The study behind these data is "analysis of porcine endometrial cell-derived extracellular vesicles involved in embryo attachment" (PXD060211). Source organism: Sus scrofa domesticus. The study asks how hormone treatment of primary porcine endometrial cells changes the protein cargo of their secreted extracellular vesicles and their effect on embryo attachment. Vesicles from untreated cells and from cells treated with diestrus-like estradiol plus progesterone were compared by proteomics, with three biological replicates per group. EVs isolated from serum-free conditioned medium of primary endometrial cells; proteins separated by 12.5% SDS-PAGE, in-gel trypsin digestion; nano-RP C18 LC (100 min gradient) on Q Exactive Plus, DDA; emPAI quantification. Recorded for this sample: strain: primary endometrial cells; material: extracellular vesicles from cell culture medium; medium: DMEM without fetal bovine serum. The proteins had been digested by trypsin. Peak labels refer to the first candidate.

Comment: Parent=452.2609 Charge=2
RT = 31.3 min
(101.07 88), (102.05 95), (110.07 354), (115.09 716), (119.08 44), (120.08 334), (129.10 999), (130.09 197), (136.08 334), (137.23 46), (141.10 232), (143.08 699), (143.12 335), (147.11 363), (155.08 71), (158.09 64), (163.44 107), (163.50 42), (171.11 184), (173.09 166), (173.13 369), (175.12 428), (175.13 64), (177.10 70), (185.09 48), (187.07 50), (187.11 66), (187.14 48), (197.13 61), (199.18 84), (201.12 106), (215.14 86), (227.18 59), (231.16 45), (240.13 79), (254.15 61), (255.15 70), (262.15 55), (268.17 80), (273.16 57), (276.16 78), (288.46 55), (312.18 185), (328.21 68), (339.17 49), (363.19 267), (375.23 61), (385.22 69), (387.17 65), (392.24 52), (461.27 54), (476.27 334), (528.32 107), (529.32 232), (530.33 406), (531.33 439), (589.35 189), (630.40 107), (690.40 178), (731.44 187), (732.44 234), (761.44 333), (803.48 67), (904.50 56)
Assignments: 147.11 -> y1 +K; 276.16 -> y2 +E; 363.19 -> y3 +S; 476.27 -> y4 +L; 589.35 -> y5 +L; 690.40 -> y6 +T; 761.44 -> y7 +A; 143.08 -> b2 +AA; 129.10 -> y1-H2O; 130.09 -> y1-NH3; 115.09 -> a2; 102.05 -> immonium E
Rank 1: AAATLLSEK
ID confidence: high, 99%
Also possible: nothing close
Formula: C39H70N10O14 | Calculated monoisotopic mass: 902.5073 Da | Mass error: -0.1 ppm | Matched intensity: 39% | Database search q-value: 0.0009 | Measured neutral mass: 902.507 Da